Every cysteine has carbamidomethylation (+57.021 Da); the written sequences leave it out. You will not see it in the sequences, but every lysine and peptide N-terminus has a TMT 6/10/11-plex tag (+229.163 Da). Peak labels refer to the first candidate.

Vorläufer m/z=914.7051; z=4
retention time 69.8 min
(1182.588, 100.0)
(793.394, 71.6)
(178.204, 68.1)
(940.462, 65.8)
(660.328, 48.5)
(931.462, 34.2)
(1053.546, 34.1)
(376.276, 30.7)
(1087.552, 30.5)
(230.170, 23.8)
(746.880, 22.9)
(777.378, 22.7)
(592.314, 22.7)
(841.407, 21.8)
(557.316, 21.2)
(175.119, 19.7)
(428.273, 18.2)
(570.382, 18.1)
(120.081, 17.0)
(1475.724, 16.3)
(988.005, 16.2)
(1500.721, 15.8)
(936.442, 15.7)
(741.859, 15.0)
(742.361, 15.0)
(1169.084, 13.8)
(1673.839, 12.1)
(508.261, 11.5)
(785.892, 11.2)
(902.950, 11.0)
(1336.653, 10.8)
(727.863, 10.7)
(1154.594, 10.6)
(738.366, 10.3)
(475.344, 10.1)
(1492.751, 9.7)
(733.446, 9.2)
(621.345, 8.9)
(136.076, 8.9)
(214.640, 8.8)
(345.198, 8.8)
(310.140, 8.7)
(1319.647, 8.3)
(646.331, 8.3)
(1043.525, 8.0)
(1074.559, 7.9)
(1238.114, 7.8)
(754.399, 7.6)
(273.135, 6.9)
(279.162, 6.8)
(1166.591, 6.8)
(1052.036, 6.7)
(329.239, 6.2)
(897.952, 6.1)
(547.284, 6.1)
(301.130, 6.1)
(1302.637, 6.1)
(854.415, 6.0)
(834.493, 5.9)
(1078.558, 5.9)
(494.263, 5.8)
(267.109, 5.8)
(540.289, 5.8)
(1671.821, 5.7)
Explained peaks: y1 +R at 175.119, y3 +PR at 428.273, y3²⁺ at 214.640, y4 +E at 557.316, y4²⁺ at 279.162, y10²⁺ at 592.314, y13 +PPD at 1492.751, y13²⁺ at 746.880, y16²⁺ +PSQ at 902.950, y17²⁺ +G at 931.462, y18²⁺ +L at 988.005, y19²⁺ +Q at 1052.036, y20²⁺ +A at 1087.552, y21²⁺ +Y at 1169.084, b1 +D at 345.198, b2 +Y at 508.261, b3 +L at 621.345, b5 +GD at 793.394, b6 +F at 940.462, b7 +I at 1053.546, b8 +E at 1182.588, b9 +H at 1319.647, b9²⁺ at 660.328, b10²⁺ +Y at 741.859, b11²⁺ +A at 777.378, b12²⁺ +Q at 841.407, b13²⁺ +L at 897.952, y4-NH3 at 540.289, y10-NH3 at 1166.591, y13-NH3 at 1475.724, y13-NH3²⁺ at 738.366, y19-NH3²⁺ at 1043.525, a8 at 1154.594, int EH at 267.109, int HY-CO at 273.135, int HY at 301.130, int PPD at 310.140, int PPDLA at 494.263, F immonium at 120.081, Y immonium at 136.076, whole tag at 230.170, b10²⁺ iso1 at 742.361
Call: DYLGDFIEHYAQLGPSQPPDLAQAQDEPRR
Chance of being right: 99%
Close rivals: none
Modifications: only the fixed ones
Calculated mass: 3654.7906 Da
Precursor mass error: +0.2 ppm
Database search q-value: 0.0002
Protein's organism: Mus musculus
Stretches of unproven order: G4-D5, P15-Q17, P18-D20, L21-D26, P28-R29

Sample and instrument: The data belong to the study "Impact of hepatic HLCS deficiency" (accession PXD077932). The specimen is from Mus musculus. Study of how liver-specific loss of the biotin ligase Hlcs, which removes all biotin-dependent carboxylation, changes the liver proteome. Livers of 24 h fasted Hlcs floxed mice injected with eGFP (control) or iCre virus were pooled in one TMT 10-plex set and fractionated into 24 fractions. Experimental condition: run type: fraction series; material: liver; genotype: Hlcs floxed; time: 24 h fasted; tmt mix: eGFP-injected control and iCre-injected Hlcs liver knockout; fraction: 4. Digestion of the proteins employed trypsin. Setup: Orbitrap Fusion Lumos, HCD.